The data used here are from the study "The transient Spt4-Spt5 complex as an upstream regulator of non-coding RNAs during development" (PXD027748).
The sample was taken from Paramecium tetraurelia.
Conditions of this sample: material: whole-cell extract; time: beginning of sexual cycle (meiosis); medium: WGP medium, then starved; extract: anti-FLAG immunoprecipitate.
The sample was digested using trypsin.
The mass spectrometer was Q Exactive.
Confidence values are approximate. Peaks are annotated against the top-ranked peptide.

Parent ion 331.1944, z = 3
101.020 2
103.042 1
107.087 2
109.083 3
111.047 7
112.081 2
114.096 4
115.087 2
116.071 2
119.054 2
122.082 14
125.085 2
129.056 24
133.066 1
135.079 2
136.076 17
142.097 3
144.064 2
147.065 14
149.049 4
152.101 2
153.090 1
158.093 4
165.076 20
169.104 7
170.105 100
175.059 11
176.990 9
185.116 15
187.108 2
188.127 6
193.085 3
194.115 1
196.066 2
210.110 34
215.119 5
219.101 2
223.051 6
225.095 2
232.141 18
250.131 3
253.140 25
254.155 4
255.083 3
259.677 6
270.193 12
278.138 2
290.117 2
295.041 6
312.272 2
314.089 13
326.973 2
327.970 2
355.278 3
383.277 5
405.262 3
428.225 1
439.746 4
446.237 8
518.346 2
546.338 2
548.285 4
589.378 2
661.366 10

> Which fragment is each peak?
232.141	y2
446.237	y4
439.746	y7++
270.193	b2
383.277	b3
546.338	b4
661.366	b5
158.093	y1-NH3
428.225	y4-H2O
355.278	a3
518.346	a4
136.076	immonium Y

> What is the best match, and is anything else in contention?
- IRIYDVGR (near certain)

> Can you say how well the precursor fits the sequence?
Theory gives m/z 331.1943; the error is then +0.3 ppm.

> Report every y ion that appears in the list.
y2, y4 and y7.